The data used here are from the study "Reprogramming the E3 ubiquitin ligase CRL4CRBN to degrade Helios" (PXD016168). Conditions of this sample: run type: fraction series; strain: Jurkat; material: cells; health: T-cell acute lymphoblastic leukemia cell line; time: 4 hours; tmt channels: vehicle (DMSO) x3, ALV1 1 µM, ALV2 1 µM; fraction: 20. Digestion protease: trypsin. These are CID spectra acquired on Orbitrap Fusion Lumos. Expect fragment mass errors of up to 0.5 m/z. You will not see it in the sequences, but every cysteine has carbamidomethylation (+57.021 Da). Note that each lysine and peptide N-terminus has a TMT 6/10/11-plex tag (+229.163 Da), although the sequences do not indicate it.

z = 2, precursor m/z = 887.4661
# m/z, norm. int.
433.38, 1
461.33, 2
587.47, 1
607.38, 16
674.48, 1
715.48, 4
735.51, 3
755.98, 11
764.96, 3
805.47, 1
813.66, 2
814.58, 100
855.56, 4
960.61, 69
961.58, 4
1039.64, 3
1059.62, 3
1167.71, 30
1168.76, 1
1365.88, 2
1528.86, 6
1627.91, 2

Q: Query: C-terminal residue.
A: Glutamine, i.e. Q.

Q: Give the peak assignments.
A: 607.38 = y5; 735.51 = y6; 960.61 = y8; 1059.62 = y9; 587.47 = b3; 715.48 = b4; 814.58 = b5; 1039.64 = b7; 1167.71 = b8; 1365.88 = b10; 1528.86 = b11; 1627.91 = b12; 961.58 = y8 13C; 1168.76 = b8 13C

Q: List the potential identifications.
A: DIEQVPQQPTYVQ [99%]